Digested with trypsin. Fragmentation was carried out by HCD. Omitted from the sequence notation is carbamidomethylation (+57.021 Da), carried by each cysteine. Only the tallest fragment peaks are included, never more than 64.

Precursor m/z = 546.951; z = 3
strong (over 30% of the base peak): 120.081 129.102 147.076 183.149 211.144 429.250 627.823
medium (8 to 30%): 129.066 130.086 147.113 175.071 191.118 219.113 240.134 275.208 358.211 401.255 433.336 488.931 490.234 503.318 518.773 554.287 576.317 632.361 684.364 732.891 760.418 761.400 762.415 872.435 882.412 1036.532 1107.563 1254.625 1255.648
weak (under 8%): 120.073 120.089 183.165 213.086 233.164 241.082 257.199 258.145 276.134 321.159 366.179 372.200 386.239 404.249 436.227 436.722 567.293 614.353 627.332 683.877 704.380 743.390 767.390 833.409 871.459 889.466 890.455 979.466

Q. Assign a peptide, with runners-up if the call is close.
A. SSPIFAFQEEVQ[+0.9840]KK (firm, 99%)

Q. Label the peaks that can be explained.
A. 120.081 (Imm-F), 129.102 (y1-H2O), 130.086 (y1-NH3), 147.076 (a2), 147.113 (y1), 175.071 (b2), 183.149 (int PI-CO), 191.118 (int FA-CO), 211.144 (int PI), 219.113 (int FA), 257.199 (y2-H2O), 258.145 (int Q[+0.9840]K), 275.208 (y2), 276.134 (int FQ), 358.211 (int PIF), 366.179 (int FAF), 372.200 (y6-H2O^2), 386.239 (y3-H2O), 404.249 (y3), 429.250 (int PIFA), 436.227 (y7-H2O^2), 436.722 (y7-NH3^2), 488.931 (y12^3), 503.318 (y4), 518.773 (y8^2), 554.287 (y9^2), 576.317 (int PIFAF), 614.353 (y5-H2O), 627.823 (y10^2), 632.361 (y5), 684.364 (y11^2), 704.380 (int PIFAFQ), 732.891 (y12^2), 743.390 (y6-H2O), 761.400 (y6), 871.459 (y7-H2O), 872.435 (y7-NH3), 889.466 (y7), 1036.532 (y8), 1107.563 (y9), 1254.625 (y10)